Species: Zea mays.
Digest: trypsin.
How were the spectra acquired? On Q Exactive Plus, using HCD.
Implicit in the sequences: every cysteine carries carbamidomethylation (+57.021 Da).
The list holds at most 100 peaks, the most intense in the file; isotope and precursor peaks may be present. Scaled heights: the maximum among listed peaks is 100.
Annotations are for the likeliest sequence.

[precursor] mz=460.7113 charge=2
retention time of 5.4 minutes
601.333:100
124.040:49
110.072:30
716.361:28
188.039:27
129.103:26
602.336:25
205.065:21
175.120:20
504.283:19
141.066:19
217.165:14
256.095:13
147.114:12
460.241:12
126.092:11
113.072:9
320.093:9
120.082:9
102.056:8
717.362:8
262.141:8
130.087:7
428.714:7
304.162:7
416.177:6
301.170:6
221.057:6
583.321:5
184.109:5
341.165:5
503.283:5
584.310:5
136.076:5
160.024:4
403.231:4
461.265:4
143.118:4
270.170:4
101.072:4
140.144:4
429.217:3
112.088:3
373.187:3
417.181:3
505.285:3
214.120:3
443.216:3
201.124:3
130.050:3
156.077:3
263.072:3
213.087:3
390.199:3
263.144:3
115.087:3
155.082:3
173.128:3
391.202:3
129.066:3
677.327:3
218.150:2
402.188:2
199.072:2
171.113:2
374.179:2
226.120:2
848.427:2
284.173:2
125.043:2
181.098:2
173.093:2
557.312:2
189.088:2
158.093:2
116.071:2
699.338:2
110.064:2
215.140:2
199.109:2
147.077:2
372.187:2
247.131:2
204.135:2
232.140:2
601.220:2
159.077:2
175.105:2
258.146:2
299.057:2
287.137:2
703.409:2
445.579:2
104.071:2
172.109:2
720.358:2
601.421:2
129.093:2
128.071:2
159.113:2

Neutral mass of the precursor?
919.408 Da, obtained as 2 × (m/z − 1.00728).

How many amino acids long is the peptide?
Residues: 8.

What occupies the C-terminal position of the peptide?
R = arginine.

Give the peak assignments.
175.120 y1 +R, 304.162 y2 +E, 403.231 y3 +V, 504.283 y4 +T, 601.333 y5 +P, 301.170 y5++, 716.361 y6 +D, 205.065 b2 +GM(ox), 320.093 b3 +D, 158.093 y1-NH3, 287.137 y2-NH3, 583.321 y5-H2O, 584.310 y5-NH3, 699.338 y6-NH3, 141.066 b2-CH4SO, 256.095 b3-CH4SO, 428.714 precursor-CH4SO++, 102.056 Imm-E, 112.088 Imm-R-NH3, 429.217 precursor-CH4SO++ 13C, 505.285 y4 13C, 602.336 y5 13C, 717.362 y6 13C

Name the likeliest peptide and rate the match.
GM(ox)DPTVER
Confidence: 99%

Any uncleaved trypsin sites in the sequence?
There are none.

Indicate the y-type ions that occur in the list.
y1, y2, y3, y4, y5 and y6.

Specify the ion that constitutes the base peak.
The ion at m/z 601.333 is y5, corresponding to the last 5 residues (PTVER), charge 1+.

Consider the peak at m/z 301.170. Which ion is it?
m/z 301.170 is identified as y5++, representing the last 5 residues (PTVER), charge 2+.